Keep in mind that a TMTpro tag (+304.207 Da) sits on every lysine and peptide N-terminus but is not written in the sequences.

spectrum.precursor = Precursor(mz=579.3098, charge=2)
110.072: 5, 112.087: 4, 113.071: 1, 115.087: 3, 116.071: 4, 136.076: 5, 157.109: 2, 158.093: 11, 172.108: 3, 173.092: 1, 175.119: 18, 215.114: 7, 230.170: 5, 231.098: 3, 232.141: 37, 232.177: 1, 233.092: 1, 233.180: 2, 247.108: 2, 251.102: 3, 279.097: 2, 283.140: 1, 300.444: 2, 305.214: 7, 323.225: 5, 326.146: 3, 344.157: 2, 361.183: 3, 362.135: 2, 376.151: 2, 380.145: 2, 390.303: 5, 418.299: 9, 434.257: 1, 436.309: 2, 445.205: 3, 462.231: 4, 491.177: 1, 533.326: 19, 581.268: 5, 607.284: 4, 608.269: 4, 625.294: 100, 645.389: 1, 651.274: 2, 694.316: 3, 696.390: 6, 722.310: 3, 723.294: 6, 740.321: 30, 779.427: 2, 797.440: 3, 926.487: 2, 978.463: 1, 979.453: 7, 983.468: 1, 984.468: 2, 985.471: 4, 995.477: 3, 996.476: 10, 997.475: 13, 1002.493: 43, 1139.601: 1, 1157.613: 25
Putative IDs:
#1 IN[Deamidated]YTEGR (confident)
Modifications: deamidation on N2
Chemical formula: C44[13C]7H81N11[15N]2O17
Calculated monoisotopic mass: 1156.6049 Da
Explained intensity: 70%
Cleavages seen: 6 of 6
Stretches of unproven order: none
Peak identities:
110.072: 5 unknown, 112.087: 4 imm. R-NH3, 113.071: 1 unknown, 115.087: 3 unknown, 116.071: 4 unknown, 136.076: 5 imm. Y, 157.109: 2 y1-H2O, 158.093: 11 y1-NH3, 172.108: 3 unknown, 173.092: 1 unknown, 175.119: 18 y1, 215.114: 7 y2-NH3, 230.170: 5 unknown, 231.098: 3 int. TE, 232.141: 37 y2, 232.177: 1 unknown, 233.092: 1 unknown, 233.180: 2 unknown, 247.108: 2 unknown, 251.102: 3 int. N[Deamidated]Y-CO, 279.097: 2 int. N[Deamidated]Y, 283.140: 1 unknown, 300.444: 2 unknown, 305.214: 7 tag ion, 323.225: 5 unknown, 326.146: 3 unknown, 344.157: 2 y3-NH3, 361.183: 3 y3, 362.135: 2 int. N[Deamidated]YT-H2O, 376.151: 2 unknown, 380.145: 2 int. N[Deamidated]YT, 390.303: 5 a1, 418.299: 9 b1, 434.257: 1 unknown, 436.309: 2 unknown, 445.205: 3 y4-NH3, 462.231: 4 y4, 491.177: 1 unknown, 533.326: 19 b2, 581.268: 5 unknown, 607.284: 4 y5-H2O, 608.269: 4 y5-NH3, 625.294: 100 y5, 645.389: 1 unknown, 651.274: 2 unknown, 694.316: 3 unknown, 696.390: 6 b3, 722.310: 3 y6-H2O, 723.294: 6 y6-NH3, 740.321: 30 y6, 779.427: 2 b4-H2O, 797.440: 3 b4, 926.487: 2 b5, 978.463: 1 unknown, 979.453: 7 unknown, 983.468: 1 unknown, 984.468: 2 unknown, 985.471: 4 unknown, 995.477: 3 unknown, 996.476: 10 unknown, 997.475: 13 unknown, 1002.493: 43 unknown, 1139.601: 1 unknown, 1157.613: 25 precursor

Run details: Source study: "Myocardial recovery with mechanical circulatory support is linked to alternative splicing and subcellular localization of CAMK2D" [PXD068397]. Taxonomy: Homo sapiens. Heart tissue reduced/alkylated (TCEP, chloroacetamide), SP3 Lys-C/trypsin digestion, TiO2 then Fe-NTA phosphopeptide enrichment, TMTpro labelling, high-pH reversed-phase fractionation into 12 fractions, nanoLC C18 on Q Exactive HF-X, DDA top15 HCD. The peptides result from digestion with trypsin. Measured on Q Exactive HF-X. Charge deconvolution was applied to those fragments whose charge was readable.